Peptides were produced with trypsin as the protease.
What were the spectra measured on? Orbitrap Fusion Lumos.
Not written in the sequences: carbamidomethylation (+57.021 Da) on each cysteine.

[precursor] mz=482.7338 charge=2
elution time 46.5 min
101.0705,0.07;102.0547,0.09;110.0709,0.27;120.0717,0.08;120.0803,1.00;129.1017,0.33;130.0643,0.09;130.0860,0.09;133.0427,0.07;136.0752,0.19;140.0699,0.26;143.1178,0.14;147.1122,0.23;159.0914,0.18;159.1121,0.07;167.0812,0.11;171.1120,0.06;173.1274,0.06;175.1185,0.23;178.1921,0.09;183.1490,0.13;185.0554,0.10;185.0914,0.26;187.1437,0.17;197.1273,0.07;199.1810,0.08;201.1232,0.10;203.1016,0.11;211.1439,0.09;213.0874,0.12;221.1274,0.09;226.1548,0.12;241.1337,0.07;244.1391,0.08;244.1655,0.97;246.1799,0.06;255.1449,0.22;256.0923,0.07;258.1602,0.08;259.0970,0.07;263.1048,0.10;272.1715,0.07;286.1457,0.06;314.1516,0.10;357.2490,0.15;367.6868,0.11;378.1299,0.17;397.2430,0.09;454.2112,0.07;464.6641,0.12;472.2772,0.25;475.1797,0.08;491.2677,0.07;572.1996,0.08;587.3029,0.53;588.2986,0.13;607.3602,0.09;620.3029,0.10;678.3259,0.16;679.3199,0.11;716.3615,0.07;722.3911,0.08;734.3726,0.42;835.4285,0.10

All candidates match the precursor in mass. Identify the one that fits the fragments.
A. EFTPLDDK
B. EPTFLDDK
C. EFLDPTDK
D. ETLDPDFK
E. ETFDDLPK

E fits best. Totals of matched b and y ions: 4 for A, 3 for B, 2 for C, 4 for D and 8 for E.

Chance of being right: 0.99
Fragment assignments: y1 at 147.1122, y2 at 244.1655, y3 at 357.2490, y4 at 472.2772, y5 at 587.3029, y6 at 734.3726, y6^2+ at 367.6868, y7 at 835.4285, y1-H2O at 129.1017, y1-NH3 at 130.0860, y2-H2O at 226.1548, y6-H2O at 716.3615, b2-H2O at 213.0874, b4-H2O at 475.1797, a1 at 102.0547, a2 at 203.1016, int(LP-CO) at 183.1490, int(LP) at 211.1439, int(FD) at 263.1048, int(FDD) at 378.1299, F immonium at 120.0803